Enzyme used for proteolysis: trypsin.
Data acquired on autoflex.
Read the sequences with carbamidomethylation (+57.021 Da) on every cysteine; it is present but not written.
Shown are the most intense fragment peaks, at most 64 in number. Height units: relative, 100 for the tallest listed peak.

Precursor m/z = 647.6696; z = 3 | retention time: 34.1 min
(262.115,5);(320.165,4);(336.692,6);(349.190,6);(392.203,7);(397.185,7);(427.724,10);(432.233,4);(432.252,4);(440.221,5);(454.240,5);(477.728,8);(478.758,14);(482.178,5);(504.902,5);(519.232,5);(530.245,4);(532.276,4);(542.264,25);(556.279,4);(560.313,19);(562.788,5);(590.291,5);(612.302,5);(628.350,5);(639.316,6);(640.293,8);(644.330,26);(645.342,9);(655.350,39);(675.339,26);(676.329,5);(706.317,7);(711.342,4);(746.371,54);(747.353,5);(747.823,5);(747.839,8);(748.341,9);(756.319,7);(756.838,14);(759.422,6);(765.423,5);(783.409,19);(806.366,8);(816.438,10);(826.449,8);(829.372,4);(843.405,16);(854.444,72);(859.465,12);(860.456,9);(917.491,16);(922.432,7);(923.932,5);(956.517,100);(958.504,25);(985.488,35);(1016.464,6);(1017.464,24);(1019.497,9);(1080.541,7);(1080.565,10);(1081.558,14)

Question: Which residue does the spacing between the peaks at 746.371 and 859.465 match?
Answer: The two peaks differ by 113.094; this matches leucine or isoleucine (L/I), residue mass 113.084.

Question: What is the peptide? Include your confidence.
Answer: RQEQIQAMPLADSQAVR (0.99)

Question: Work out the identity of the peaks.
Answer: b6++ = 392.203; b3-NH3 = 397.185; b7++ = 427.724; y9++ = 478.758; b4 = 542.264; y5 = 560.313; b5 = 655.350; y6 = 675.339; y7 = 746.371; b6 = 783.409; a7 = 826.449; b7 = 854.444; y8 = 859.465; y9 = 956.517; b8 = 985.488